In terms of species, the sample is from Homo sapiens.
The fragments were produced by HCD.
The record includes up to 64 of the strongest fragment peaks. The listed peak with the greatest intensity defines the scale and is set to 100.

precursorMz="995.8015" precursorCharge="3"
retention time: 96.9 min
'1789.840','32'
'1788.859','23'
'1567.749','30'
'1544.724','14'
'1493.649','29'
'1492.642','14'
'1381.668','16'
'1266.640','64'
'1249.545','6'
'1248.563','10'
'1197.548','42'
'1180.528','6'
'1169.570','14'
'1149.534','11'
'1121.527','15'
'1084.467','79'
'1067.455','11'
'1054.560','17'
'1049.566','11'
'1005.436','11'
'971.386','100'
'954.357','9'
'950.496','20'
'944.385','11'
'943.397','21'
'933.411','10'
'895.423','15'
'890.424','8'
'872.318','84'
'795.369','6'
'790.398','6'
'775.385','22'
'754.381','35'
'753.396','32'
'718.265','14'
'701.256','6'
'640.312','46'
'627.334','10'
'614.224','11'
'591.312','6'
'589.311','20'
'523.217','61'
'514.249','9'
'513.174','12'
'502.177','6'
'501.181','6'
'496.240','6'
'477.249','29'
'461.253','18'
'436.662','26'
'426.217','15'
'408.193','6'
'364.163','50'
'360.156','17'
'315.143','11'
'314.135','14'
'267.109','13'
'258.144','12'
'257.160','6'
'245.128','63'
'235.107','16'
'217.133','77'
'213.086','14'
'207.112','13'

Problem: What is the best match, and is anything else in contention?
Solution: HEMDTSNGVLLPFYDPDTSIIYLC(cam)GK
ID confidence: almost certain, 99%

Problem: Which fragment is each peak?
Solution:
b9: 971.386
b8: 872.318
b10: 1084.467
internal PF-28: 217.133
y11: 1266.640
internal PF: 245.128
internal PFYD: 523.217
y3: 364.163
y5: 640.312
b11: 1197.548
y6: 753.396
y4: 477.249
b8^2: 436.662
y15: 1788.859
a9: 943.397
y9: 1054.560
y12: 1381.668
internal PDT: 314.135
y13: 1544.724
internal DP: 213.086
b2: 267.109
b4: 513.174
b10-17: 1067.455
b5: 614.224
internal PDTSII: 627.334
b9-17: 954.357
internal PDTSI: 514.249
b11-17: 1180.528
b6: 701.256
internal PFY: 408.193

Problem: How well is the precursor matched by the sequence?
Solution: From the calculated m/z, 995.8051, an error of -3.7 ppm follows.

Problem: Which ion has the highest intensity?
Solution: The annotation at m/z 971.386 is b9, which stands for the first 9 residues (HEMDTSNGV), charge 1+.

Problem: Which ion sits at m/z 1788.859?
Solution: Peak at m/z 1788.859, assigned y15: the last 15 residues (PFYDPDTSIIYLCGK), charge 1+.